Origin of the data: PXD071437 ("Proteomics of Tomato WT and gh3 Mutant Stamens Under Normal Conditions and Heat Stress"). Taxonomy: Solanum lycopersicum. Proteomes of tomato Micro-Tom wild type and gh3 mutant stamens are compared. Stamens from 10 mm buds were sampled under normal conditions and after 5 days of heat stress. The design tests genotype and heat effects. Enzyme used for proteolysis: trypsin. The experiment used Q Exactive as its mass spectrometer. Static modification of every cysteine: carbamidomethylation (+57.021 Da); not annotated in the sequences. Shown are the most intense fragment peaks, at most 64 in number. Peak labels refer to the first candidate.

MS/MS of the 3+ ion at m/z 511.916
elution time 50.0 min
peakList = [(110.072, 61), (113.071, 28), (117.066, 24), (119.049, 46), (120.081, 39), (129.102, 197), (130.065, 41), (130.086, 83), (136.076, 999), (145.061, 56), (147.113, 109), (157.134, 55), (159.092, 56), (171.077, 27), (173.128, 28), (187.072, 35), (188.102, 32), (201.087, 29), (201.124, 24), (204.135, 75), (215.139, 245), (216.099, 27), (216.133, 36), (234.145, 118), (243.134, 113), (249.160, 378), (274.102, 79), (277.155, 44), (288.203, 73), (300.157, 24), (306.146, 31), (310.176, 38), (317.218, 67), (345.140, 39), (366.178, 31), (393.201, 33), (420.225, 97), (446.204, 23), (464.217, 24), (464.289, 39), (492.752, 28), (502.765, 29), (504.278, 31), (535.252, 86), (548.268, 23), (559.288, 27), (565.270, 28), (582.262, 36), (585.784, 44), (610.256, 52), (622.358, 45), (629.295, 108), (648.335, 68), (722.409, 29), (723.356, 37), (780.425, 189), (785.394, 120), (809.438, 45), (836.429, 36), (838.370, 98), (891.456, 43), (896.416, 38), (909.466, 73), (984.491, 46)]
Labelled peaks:
  147.113 y1
  234.145 y2
  420.225 y3
  535.252 y4
  648.335 y5
  785.394 y6
  393.201 y6(2+)
  984.491 y8
  492.752 y8(2+)
  585.784 y10(2+)
  629.295 y11(2+)
  277.155 b2
  129.102 y1-H2O
  130.086 y1-NH3
  216.133 y2-H2O
  548.268 y9-H2O(2+)
  249.160 a2
  117.066 internal SG-CO
  145.061 internal SG
  173.128 internal LS-CO
  187.072 internal GE
  201.087 internal EA
  201.124 internal LS
  274.102 internal SGE
  345.140 internal SGEA
  366.178 internal HID
  110.072 imm H
  136.076 imm Y
  159.092 imm W
Peptide: YLSGEAQHIDWSK
Assignment confidence: 95%
Intensity explained: 62%
Cleavages seen: 9 of 12
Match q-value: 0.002
Source protein: UTP--glucose-1-phosphate uridylyltransferase (LOC101248935, A0A3Q7IRS4)
Likely also present: LEGTSAFIGK/2 at m/z 511.78, with y2 204.135, b2 243.134, b3 300.157, y3 317.218, y4 464.289, y6 622.358, y8 780.425, y9 909.466